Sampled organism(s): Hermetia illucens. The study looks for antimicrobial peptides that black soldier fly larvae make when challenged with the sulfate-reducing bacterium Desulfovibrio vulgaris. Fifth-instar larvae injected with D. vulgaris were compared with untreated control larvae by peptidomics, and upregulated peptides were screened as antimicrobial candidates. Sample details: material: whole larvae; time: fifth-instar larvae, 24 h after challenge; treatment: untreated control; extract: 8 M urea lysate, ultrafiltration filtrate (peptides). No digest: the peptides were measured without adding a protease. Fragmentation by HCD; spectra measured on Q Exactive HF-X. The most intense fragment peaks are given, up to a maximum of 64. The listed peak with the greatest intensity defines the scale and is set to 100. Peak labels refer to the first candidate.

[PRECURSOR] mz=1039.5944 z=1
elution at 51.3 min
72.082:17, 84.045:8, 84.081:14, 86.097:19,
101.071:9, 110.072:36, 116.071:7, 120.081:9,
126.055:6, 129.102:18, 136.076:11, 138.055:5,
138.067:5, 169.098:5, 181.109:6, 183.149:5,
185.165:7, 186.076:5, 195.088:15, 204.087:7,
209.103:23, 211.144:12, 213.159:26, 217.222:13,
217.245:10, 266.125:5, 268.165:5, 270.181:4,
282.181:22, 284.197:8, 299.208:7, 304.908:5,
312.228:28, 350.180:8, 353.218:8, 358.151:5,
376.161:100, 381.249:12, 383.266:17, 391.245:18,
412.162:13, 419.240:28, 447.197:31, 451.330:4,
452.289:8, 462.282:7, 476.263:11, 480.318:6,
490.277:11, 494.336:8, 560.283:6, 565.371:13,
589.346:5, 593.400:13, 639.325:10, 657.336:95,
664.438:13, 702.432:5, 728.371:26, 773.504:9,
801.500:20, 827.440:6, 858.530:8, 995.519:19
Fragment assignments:
mz,ion
376.161,y3 +HGY
447.197,y4 +A
560.283,y5 +L
657.336,y6 +P
728.371,y7 +A
827.440,y8 +V
213.159,b2 +VL
312.228,b3 +V
383.266,b4 +A
480.318,b5 +P
593.400,b6 +L
664.438,b7 +A
801.500,b8 +H
358.151,y3-H2O
185.165,a2
773.504,a8
169.098,int(AP)
181.109,int(AH-CO)
183.149,int(PL-CO)
195.088,int(HG)
209.103,int(AH)
211.144,int(PL)
266.125,int(AHG)
268.165,int(VAP)
282.181,int(APL)
284.197,int(LVA)
353.218,int(APLA)
381.249,int(LVAP)
419.240,int(PLAH)
476.263,int(PLAHG)
72.082,Imm-V
86.097,Imm-L/I
110.072,Imm-H
136.076,Imm-Y
Peptide candidates:
1) VLVAPLAHGY [high]
Chemical formula: C50H78N12O12 | Share of listed intensity explained: 71% | Backbone bonds with an ion: 7 of 9 | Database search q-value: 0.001 | Protein's organism: Hermetia illucens | Neutral mass: 1038.587 Da | Order not shown by the fragments: V1-L2, G9-Y10